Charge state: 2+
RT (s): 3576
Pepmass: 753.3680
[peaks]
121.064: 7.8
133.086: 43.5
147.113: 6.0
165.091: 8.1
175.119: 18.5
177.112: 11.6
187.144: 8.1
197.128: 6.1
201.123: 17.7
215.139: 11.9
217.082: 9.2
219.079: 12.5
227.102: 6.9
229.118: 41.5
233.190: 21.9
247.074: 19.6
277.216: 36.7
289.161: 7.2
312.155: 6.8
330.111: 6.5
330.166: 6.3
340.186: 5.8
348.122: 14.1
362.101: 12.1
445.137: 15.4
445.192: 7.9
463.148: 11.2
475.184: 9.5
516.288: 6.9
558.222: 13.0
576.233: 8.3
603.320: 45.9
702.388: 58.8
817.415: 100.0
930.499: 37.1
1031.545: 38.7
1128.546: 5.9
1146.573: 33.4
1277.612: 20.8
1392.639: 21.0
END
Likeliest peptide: IDMDTIDVSNLNR
How sure: confident
PTMs: none
Molecular formula: C61H104N18O24S
Theoretical neutral mass: 1504.7192 Da
Error: +1.5 ppm
Intensity explained: 78%
Backbone bonds with an ion: 11 of 12
Protein's organism: Homo sapiens
Observed mass: 1504.721 Da
Labelled peaks: 817.415 -> y7, 702.388 -> y6, 603.320 -> y5, 229.118 -> b2, 1031.545 -> y9, 930.499 -> y8, 1146.573 -> y10, 1392.639 -> y12, 1277.612 -> y11, 247.074 -> DM internal, 175.119 -> y1, 201.123 -> a2, 348.122 -> MDT internal, 558.222 -> b5-H2O, 219.079 -> DM-CO internal, 362.101 -> DMD internal, 215.139 -> TI internal, 463.148 -> DMDT internal, 475.184 -> b4, 217.082 -> DT internal, 576.233 -> b5, 187.144 -> TI-CO internal, 445.192 -> DTID internal, 289.161 -> y2, 516.288 -> y4, 312.155 -> DTI-H2O internal, 330.111 -> MDT-H2O internal, 330.166 -> DTI internal, 197.128 -> TI-H2O internal

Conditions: The specimen is from Homo sapiens. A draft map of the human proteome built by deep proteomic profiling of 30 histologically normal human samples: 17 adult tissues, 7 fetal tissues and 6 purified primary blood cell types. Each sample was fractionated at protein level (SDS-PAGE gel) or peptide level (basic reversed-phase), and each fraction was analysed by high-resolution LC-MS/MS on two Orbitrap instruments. Recorded for this sample: clinical group: histologically normal; time: adult; material: B cells; extract: basic reversed-phase peptide fractionation; method: basic reversed-phase fractionation, LTQ Orbitrap Elite; fraction: 10. Ions fragmented via HCD.